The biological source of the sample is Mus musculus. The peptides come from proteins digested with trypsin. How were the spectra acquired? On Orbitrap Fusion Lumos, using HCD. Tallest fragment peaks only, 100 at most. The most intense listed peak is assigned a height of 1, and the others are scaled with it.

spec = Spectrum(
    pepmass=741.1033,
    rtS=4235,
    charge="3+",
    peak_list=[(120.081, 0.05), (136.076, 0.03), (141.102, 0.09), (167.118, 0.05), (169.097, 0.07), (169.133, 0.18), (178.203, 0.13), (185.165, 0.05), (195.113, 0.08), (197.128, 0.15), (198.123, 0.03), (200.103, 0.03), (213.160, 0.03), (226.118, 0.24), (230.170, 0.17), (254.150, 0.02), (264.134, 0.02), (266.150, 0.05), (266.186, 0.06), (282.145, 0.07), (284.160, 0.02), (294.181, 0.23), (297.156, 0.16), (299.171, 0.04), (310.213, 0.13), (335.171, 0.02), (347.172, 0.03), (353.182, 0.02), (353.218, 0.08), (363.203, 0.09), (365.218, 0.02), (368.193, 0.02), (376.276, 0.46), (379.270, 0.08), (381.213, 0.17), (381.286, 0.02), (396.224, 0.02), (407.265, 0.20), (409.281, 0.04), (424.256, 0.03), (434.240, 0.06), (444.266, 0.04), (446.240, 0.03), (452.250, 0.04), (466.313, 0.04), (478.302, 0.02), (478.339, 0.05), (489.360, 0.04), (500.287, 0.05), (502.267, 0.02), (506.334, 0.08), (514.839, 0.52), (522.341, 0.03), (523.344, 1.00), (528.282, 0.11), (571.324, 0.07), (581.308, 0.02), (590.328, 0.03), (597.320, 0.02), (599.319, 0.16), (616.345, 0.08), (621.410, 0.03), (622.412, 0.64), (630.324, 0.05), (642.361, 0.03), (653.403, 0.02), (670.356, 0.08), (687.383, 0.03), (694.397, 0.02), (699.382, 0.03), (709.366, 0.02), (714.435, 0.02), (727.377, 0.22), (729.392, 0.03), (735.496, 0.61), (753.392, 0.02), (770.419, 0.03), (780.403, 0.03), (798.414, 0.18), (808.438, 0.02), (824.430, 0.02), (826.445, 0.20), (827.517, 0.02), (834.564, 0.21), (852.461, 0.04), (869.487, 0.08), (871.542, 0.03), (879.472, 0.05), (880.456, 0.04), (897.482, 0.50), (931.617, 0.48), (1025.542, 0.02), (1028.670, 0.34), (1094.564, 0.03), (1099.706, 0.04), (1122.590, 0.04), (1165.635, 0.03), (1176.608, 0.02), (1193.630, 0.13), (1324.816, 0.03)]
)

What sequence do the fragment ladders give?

With m/z 741.1033 and charge 3+, the precursor has a neutral mass of 2220.288 Da.

y series, read from the C-terminus, beginning at water plus a proton (19.018):
y1 376.276: +357.258 = K(+229.16)
y2 523.344: +147.068 = F
y3 622.412: +99.068 = V
y4 735.496: +113.084 = L/I
y5 834.564: +99.068 = V
y6 931.617: +97.053 = P
y7 1028.670: +97.053 = P
y8 1099.706: +71.036 = A
y10 1324.816: +225.110 = a gap that may be P + Q (this step gives no order)
From the last y ion to the whole peptide (MH+): 896.48 = a gap that this step does not resolve

b ladder, read from the N-terminal end, beginning with a proton (1.007):
b2 169.097: +168.090 = a gap that may be A + P (this step gives no order)
b3 266.150: +97.053 = P
b4 353.182: +87.032 = S
b5 452.250: +99.068 = V
b6 599.319: +147.069 = F
b7 670.356: +71.037 = A
b8 798.414: +128.058 = Q
b9 897.482: +99.068 = V
b11 1122.590: +225.108 = a gap that may be P + Q (this step gives no order)
b12 1193.630: +71.040 = A

Sequence with mass gaps: <168.090>PSVFAQV<225.108>APPVLVFK[TMT6plex]. Read L as L or I.

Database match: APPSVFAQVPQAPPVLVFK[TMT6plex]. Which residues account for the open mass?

168.090 = AP (calculated 168.090)
225.108 = PQ (calculated 225.111)
Total: 2220.287 Da calculated, 2220.288 Da from the precursor.

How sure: 0.99
Assigned peaks: F immonium = 120.08, a2 = 141.10, internal PP-28 = 167.12, b2 = 169.10, internal VP-28 = 169.13, internal VL-28 = 185.17, internal PP = 195.11, internal VP = 197.13, internal PQ-28 = 198.12, internal AQ = 200.10, internal VL = 213.16, internal PQ = 226.12, cleaved tag = 230.17, internal PPS-18 = 264.13, b3 = 266.15, internal PPS = 282.15, internal PSV = 284.16, internal PPV = 294.18, internal PQA = 297.16, internal AQV = 299.17, internal PVL = 310.21, b4-18 = 335.17, internal FAQ = 347.17, b4 = 353.18, internal APPV = 365.22, y1 = 376.28, internal PPSV = 381.21, internal AQVP = 396.22, internal PPVL = 407.27, internal PVLV = 409.28, a5 = 424.26, b5-18 = 434.24, internal VFAQ = 446.24, b5 = 452.25, y6^2 = 466.31, internal PSVFA = 502.27, internal PPVLV = 506.33, y7^2 = 514.84, y2 = 523.34, internal PPSVF = 528.28, a6 = 571.32, b6-18 = 581.31, internal PQAPPV = 590.33, b6 = 599.32, y3 = 622.41, internal PSVFAQ = 630.32, a7 = 642.36, internal PPVLVF = 653.40, b7 = 670.36, y4 = 735.50, a8 = 770.42, b8-18 = 780.40, b8 = 798.41, y5 = 834.56, a9 = 869.49, b9-18 = 879.47, b9-17 = 880.46, b9 = 897.48, y6 = 931.62, y7 = 1028.67, y8 = 1099.71, b11 = 1122.59, a12 = 1165.64, b12-17 = 1176.61, b12 = 1193.63, y10 = 1324.82